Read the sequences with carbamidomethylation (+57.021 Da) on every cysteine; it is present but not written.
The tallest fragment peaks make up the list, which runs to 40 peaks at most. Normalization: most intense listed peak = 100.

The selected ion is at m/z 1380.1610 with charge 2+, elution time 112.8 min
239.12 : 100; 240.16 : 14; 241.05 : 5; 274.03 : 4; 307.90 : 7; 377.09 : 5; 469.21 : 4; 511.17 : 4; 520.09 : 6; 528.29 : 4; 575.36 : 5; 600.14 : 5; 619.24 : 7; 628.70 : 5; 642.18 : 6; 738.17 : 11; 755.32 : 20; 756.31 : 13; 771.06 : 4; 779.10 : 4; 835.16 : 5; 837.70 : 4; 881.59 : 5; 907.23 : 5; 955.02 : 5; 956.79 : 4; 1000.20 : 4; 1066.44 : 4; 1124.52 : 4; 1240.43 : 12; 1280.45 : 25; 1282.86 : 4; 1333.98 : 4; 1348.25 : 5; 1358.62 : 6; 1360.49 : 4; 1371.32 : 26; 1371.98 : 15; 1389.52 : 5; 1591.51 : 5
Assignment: RQEIIDSMGENNGFTSMVVLCTTR with an M+1 precursor - weak, 50%; or RQEIIDSMGENN[+0.9840]GFTSMVVLCTTR - very weak, 5%; or another sequence or form - weak, 45%
Matched peaks (top candidate): y(3) (377.09); y(4)-NH3 (520.09); b(6)-NH3 (738.17); b(6) (755.32); y(9) (1066.44); b(14) (1591.51)

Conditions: The study covers Vibrio cholerae O1 biovar El Tor str. N16961 and Vibrio phage ICP1_2006_E. Conditions of this sample: strain: ICP1_2006_Dha_E deltaCRISPR deltacas2-3; material: purified ICP1 virions; genotype: PLE-negative host; treatment: infection with ICP1_2006_Dha_E deltaCRISPR deltacas2-3 at MOI 2.5. The proteins underwent trypsin digestion. Acquired on Orbitrap Fusion Lumos with HCD. MS2 resolution: low (0.5 m/z tolerance).